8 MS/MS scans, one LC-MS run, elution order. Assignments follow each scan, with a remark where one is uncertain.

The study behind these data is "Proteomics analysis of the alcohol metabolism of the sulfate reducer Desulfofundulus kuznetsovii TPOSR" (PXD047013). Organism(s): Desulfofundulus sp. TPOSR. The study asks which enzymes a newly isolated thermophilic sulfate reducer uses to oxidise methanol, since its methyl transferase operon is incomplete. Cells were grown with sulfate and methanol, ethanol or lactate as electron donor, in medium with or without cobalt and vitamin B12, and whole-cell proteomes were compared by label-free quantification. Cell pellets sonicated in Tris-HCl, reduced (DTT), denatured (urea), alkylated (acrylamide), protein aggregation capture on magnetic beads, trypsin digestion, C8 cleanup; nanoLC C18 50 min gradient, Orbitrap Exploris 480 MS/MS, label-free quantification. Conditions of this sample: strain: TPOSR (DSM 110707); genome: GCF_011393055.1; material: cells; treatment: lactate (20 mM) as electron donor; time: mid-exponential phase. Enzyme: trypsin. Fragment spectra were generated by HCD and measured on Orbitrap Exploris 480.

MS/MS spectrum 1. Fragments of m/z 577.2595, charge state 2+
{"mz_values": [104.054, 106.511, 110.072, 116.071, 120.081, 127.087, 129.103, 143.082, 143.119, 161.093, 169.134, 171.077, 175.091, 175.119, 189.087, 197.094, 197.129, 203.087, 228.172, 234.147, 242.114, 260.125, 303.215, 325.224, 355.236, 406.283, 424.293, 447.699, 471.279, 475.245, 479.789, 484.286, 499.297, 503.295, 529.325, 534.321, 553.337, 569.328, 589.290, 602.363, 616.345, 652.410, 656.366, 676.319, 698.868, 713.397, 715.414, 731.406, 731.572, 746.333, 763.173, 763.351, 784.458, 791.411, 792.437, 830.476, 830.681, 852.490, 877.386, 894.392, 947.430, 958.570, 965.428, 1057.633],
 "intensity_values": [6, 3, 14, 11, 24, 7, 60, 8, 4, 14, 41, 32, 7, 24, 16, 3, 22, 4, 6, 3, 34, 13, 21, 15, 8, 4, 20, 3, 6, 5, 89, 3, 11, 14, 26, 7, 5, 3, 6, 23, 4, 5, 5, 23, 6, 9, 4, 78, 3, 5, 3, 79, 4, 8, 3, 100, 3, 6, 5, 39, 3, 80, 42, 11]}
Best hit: STAMSSNWNR 99%
Peak annotations: imm M 104.05 | a2 161.09 | b2-H2O 171.08 | y1 175.12 | b2 189.09 | b3-H2O 242.11 | b3 260.13 | y7++ 447.70 | y3 475.25 | y4 589.29 | y5 676.32 | y6 763.35 | y7 894.39 | y8 965.43

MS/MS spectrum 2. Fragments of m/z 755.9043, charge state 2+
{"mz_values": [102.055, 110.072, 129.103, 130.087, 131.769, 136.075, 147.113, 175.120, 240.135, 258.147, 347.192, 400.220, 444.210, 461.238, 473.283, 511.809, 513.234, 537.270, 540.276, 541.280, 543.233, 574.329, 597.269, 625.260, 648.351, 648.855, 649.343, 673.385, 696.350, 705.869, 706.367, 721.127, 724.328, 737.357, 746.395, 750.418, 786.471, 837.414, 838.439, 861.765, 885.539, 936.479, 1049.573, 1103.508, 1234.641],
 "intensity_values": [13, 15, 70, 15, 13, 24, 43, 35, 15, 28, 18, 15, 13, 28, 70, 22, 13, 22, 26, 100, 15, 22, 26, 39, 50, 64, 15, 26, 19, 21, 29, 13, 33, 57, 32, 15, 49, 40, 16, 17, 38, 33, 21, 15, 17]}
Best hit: none found

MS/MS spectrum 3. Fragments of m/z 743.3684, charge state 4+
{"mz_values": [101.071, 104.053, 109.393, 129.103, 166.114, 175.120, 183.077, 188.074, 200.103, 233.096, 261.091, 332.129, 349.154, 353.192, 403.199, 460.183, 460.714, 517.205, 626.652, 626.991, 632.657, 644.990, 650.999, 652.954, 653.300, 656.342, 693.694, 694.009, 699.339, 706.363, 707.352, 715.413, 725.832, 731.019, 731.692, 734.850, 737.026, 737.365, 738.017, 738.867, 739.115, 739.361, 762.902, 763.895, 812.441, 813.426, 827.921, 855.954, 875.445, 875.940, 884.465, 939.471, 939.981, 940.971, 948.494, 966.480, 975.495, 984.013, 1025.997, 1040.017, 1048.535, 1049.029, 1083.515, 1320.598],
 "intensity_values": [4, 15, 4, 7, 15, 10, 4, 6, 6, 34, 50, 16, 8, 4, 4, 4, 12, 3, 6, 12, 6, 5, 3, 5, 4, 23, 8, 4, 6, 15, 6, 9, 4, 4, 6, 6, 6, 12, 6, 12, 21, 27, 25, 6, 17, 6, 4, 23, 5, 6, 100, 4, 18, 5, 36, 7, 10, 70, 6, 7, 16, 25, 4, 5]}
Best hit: VYRRDDDATHSPMFHQVEGLAVDRR 90%
Peak annotations: imm Q 101.07 | imm M 104.05 | y2++ 166.11 | y1 175.12 | b6++ 403.20 | b7++ 460.71 | y16+++ 626.99 | b16+++ 652.95 | parent-H2O++++ 738.87 | parent-NH3++++ 739.12 | parent-NH3++++ isotope 739.36 | y14++ 827.92 | y16++ 939.98 | y18++ 1026.00 | y19++ 1083.52 | b23++ 1320.60

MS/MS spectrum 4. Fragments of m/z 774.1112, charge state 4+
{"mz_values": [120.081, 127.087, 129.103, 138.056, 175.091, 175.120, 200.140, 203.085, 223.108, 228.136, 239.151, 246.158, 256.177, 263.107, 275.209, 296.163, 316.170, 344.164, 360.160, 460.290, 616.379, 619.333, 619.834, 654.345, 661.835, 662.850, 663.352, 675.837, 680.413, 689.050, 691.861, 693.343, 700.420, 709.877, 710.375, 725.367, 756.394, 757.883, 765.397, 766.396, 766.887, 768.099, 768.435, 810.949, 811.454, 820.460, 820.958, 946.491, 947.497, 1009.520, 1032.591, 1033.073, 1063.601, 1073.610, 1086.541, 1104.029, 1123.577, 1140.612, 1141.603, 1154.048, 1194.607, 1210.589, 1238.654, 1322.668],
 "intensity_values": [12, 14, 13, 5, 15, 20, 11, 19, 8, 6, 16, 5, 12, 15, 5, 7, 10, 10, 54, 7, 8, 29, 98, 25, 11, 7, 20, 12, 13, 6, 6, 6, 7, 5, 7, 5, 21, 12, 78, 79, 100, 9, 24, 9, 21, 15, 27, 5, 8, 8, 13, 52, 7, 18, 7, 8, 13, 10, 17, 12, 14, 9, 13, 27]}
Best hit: no peptide assigned

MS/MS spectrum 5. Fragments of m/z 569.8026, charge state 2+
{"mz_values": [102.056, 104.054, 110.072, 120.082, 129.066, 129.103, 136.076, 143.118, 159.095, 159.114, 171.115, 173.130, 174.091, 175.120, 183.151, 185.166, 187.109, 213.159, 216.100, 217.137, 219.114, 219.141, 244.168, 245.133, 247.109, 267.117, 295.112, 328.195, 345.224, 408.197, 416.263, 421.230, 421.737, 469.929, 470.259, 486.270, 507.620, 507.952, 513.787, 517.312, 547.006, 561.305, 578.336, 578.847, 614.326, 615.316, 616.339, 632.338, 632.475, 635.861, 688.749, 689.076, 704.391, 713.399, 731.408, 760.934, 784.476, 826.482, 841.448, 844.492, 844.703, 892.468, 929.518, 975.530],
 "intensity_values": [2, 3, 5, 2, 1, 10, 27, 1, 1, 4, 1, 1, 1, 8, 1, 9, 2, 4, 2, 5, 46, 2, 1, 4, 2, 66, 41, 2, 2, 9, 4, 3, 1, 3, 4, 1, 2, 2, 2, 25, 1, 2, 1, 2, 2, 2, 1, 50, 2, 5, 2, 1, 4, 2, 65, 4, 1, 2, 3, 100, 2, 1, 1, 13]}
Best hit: not identified

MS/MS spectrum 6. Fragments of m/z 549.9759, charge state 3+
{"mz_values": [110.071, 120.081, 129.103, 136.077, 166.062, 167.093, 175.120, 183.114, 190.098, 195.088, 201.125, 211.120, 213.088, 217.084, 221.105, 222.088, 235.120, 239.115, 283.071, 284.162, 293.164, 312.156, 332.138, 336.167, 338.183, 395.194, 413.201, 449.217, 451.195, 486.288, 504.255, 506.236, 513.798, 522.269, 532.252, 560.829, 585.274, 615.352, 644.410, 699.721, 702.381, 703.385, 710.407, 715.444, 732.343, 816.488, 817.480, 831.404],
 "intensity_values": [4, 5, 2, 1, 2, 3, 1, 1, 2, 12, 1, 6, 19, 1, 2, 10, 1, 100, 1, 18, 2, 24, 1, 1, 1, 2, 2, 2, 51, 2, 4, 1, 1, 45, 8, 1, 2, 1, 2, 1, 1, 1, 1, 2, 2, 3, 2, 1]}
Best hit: unidentified

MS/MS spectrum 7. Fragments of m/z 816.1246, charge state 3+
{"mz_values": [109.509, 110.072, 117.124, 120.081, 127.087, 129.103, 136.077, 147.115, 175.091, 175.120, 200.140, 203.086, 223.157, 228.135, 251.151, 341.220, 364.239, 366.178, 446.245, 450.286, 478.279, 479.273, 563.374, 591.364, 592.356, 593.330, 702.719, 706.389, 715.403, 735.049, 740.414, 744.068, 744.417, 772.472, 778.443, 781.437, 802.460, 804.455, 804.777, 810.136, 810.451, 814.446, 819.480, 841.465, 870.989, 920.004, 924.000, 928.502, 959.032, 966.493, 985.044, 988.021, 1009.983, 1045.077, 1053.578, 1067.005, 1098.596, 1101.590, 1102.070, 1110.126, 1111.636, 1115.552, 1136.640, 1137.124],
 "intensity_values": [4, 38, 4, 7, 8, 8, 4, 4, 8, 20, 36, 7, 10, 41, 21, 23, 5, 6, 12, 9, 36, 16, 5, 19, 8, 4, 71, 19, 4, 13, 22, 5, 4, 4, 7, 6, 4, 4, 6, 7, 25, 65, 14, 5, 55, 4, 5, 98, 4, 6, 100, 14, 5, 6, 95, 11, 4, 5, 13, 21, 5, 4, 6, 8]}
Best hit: unknown

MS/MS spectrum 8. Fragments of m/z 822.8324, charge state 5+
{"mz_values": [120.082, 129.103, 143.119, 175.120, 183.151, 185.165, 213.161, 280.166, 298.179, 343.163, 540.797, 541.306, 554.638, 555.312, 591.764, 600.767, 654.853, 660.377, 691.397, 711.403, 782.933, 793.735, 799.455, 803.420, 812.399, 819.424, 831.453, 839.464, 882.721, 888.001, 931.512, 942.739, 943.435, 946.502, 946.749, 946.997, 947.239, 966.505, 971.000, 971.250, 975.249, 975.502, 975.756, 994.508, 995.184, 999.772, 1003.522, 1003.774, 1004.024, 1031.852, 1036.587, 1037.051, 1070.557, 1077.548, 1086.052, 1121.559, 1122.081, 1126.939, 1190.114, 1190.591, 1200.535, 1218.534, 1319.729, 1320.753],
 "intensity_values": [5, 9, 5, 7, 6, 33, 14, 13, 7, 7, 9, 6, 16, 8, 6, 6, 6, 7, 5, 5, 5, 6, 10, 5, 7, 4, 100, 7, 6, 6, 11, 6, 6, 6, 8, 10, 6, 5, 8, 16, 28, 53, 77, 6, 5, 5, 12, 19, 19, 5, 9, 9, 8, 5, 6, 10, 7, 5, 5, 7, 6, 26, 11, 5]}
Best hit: unassigned